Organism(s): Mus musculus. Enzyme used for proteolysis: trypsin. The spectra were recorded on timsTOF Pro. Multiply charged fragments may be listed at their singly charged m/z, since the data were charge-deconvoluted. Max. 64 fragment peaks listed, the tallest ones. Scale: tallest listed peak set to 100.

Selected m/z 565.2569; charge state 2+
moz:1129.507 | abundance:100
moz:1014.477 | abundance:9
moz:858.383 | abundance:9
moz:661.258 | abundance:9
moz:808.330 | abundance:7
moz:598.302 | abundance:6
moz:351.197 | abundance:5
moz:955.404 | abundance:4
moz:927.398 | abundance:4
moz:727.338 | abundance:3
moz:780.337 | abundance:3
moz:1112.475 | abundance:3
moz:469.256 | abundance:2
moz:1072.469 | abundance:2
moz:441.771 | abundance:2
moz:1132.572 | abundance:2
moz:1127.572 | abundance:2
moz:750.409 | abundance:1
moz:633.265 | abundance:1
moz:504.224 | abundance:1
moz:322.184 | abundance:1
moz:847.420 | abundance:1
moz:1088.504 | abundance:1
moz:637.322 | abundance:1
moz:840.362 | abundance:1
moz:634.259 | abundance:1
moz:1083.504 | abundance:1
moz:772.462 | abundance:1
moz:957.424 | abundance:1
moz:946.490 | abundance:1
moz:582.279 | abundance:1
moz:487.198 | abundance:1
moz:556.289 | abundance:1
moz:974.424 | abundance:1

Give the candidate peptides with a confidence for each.
DRMEEFFR - 99%

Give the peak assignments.
* 322.18 = y2+
* 469.26 = y3+
* 598.30 = y4+
* 633.27 = a5+
* 661.26 = b5+
* 727.34 = y5+
* 780.34 = a6+
* 808.33 = b6+
* 840.36 = y6-H2O+
* 858.38 = y6+
* 927.40 = a7+
* 955.40 = b7+
* 1014.48 = y7+
* 1129.51 = precursor+

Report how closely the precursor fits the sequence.
Calculation gives m/z 565.2584, hence an error of -2.6 ppm.

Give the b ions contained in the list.
b5, b6 and b7.

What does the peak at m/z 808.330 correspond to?
The peak at m/z 808.330 is b6+: the first 6 residues (DRMEEF), charge 1+.

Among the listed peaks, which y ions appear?
y2, y3, y4, y5, y6 and y7.